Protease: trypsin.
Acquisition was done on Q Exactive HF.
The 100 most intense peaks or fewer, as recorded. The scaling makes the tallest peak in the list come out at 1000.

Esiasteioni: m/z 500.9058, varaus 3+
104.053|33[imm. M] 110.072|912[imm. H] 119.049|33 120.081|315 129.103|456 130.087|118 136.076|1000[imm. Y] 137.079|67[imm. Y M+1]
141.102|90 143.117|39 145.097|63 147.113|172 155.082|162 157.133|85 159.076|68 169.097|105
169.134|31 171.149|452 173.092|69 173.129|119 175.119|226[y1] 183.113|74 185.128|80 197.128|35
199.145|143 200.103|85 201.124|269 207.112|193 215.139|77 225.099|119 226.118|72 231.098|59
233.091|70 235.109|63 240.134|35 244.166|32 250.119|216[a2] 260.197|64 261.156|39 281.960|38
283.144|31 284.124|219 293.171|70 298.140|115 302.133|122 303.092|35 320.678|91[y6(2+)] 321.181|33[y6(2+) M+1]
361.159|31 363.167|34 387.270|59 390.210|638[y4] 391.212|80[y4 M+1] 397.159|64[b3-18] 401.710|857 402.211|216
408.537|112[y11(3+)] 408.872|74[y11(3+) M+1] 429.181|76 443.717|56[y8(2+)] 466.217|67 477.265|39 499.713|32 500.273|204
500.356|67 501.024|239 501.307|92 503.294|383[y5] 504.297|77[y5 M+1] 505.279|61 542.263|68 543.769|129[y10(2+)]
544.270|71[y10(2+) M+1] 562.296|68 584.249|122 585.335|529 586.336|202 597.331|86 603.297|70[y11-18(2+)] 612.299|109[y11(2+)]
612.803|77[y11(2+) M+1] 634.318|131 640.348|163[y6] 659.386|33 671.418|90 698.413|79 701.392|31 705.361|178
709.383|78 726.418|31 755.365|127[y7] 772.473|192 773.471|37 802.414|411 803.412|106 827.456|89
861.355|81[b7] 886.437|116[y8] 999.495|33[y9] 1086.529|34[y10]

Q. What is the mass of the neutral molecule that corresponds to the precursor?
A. 1499.696 Da, from (m/z − 1.00728) × 3.

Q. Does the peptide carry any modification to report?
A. No modifications to list.

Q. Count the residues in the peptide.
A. It has 13 residues.

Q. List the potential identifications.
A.
#1 NYHSLMDHLGTGR [0.99]